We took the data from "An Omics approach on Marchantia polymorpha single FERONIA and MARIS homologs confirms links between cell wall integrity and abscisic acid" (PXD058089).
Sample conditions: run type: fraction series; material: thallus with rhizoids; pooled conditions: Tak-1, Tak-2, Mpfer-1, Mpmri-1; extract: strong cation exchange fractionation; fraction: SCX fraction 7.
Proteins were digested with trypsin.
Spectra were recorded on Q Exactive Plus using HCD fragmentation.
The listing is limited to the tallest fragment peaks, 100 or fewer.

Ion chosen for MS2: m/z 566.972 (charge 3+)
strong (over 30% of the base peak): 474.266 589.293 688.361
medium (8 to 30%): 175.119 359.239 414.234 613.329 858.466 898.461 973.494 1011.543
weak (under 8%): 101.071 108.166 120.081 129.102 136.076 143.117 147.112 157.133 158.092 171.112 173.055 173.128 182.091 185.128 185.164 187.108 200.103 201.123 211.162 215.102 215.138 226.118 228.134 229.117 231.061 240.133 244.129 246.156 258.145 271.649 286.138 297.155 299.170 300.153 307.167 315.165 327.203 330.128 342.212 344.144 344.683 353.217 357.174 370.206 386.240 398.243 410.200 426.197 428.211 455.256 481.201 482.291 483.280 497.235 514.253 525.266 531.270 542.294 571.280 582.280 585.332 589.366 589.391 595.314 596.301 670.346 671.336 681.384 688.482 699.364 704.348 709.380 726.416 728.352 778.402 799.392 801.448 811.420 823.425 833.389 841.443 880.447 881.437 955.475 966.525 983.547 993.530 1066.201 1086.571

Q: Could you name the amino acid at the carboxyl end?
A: Arginine (R).

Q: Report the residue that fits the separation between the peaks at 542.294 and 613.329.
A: The gap equals 71.035 and corresponds to alanine (A), which has a residue mass of 71.037.

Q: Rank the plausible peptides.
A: DKAVQALDGLVDDLAR
Reliability: secure

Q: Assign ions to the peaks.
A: Imm-Q = 101.07; int AV-CO = 143.12; int AL-CO = 157.13; y1-NH3 = 158.09; int AV = 171.11; int DG = 173.06; y1 = 175.12; int AL = 185.13; int VD-CO = 187.11; int QA = 200.10; int LD-CO = 201.12; int VD = 215.10; b2-H2O = 226.12; int VQ = 228.13; int LD = 229.12; int DD = 231.06; b2 = 244.13; y2 = 246.16; b5 2+ = 271.65; int LDG = 286.14; b3-H2O = 297.16; int AVQ = 299.17; int ALD = 300.15; b6 2+ = 307.17; b3 = 315.17; int VDD = 330.13; y3-NH3 = 342.21; int DDL = 344.14; y6 2+ = 344.68; int ALDG = 357.17; y3 = 359.24; int AVQA = 370.21; a4 = 386.24; b4 = 414.23; int QALD = 428.21; y4 = 474.27; b5-NH3 = 525.27; b5 = 542.29; y5-H2O = 571.28; a6 = 585.33; y5 = 589.29; b6-H2O = 595.31; b6-NH3 = 596.30; b6 = 613.33; y6-H2O = 670.35; y6-NH3 = 671.34; y6 = 688.36; b7-NH3 = 709.38; b7 = 726.42; y7 = 801.45; b8-H2O = 823.43; b8 = 841.44; y8 = 858.47; b9-H2O = 880.45; b9-NH3 = 881.44; b9 = 898.46; y9-H2O = 955.48; y9 = 973.49; a10 = 983.55; b10-H2O = 993.53; b10 = 1011.54; y10 = 1086.57

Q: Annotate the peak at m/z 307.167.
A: At m/z 307.167 the ion is b6 2+, which denotes the first 6 residues (DKAVQA), charge 2+.